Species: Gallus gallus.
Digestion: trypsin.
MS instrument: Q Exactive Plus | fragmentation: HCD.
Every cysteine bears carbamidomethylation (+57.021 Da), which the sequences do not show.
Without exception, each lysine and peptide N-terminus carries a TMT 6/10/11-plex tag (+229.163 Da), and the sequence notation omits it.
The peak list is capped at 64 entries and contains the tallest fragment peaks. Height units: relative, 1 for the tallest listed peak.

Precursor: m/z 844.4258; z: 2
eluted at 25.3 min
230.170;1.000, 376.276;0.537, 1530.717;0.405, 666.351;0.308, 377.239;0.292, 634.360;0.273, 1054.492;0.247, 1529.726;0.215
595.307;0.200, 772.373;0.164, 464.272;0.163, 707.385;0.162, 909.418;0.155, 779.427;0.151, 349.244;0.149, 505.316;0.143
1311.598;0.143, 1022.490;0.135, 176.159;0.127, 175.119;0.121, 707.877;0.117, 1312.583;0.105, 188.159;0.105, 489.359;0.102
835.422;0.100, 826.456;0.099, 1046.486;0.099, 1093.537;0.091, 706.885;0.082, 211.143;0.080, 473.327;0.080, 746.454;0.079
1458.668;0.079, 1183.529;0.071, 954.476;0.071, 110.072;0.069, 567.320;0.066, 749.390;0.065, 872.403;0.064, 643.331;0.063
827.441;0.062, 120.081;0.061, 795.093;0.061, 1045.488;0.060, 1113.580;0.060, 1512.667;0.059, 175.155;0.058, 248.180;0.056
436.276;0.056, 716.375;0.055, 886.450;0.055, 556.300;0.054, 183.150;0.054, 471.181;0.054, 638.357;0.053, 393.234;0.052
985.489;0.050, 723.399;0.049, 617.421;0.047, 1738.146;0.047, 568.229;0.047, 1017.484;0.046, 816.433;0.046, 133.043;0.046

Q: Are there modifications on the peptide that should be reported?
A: No, there is none to report.

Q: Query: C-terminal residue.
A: Lysine, symbol K.

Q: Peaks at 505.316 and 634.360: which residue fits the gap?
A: Measured gap 129.044 versus residue mass 129.043: a match to glutamate (E).

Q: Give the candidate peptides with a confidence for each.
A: FSMALCDEEK
Posterior probability: 99%

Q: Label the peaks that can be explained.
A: 120.081 immonium F, 133.043 immonium C(cam), 230.170 cleaved tag, 349.244 a(1), 376.276 y(1), 377.239 b(1), 436.276 a(2), 464.272 b(2), 505.316 y(2), 567.320 a(3), 595.307 b(3), 634.360 y(3), 638.357 a(4), 666.351 b(4), 749.390 y(4), 779.427 b(5), 835.422 p-H2O 2+, 909.418 y(5), 1022.490 y(6), 1054.492 b(7), 1093.537 y(7), 1183.529 b(8), 1311.598 y(9), 1312.583 b(9)
Probable second peptide in the scan: YYSELCAPPGNSDVEQLK, charge 3, m/z 843.43; its peaks: 489.359 y(2), 556.300 b(2), 617.421 y(3), 643.331 b(3), 772.373 b(4), 1045.488 b(6)